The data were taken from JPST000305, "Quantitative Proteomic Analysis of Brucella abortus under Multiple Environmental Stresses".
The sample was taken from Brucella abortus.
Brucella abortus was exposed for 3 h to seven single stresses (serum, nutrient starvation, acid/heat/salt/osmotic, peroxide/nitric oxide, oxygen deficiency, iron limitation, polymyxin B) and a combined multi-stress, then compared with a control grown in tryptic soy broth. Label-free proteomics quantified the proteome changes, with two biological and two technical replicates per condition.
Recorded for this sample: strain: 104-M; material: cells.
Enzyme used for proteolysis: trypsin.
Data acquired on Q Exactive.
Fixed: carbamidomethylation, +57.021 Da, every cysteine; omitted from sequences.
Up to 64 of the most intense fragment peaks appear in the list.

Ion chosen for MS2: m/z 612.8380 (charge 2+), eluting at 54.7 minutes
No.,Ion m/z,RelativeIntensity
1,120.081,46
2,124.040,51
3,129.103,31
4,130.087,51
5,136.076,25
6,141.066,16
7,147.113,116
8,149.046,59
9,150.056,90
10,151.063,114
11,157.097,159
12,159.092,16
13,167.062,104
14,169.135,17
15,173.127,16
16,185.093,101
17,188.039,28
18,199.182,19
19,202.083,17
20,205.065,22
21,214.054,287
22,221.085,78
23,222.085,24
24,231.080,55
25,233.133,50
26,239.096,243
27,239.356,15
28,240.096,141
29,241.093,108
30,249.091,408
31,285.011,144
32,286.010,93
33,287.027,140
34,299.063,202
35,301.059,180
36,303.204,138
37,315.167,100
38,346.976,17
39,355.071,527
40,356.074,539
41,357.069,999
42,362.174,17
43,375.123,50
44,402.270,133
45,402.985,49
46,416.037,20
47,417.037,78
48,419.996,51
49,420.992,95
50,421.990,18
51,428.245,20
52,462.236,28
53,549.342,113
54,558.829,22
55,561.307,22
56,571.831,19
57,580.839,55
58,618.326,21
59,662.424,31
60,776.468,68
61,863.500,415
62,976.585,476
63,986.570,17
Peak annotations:
- 147.113: y1
- 303.204: y3
- 402.270: y4
- 549.342: y5
- 662.424: y6
- 776.468: y7
- 863.500: y8
- 976.585: y9
- 249.091: b2
- 362.174: b3
- 129.103: y1-H2O
- 130.087: y1-NH3
- 185.093: b2-CH4SO
- 231.080: b2-H2O
- 580.839: prec-CH4SO 2+
- 315.167: ISN internal
- 462.236: SNIF internal
- 120.081: F immonium
Interpretation: TM(+15.99)ISNIFVGVK - 99%
Monoisotopic mass: 1223.6584 Da
Mass error: +2.5 ppm
Intensity explained: 32%
Bond coverage: 8 of 10
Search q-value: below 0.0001
Stretches of unproven order: T1-M2, G9-V10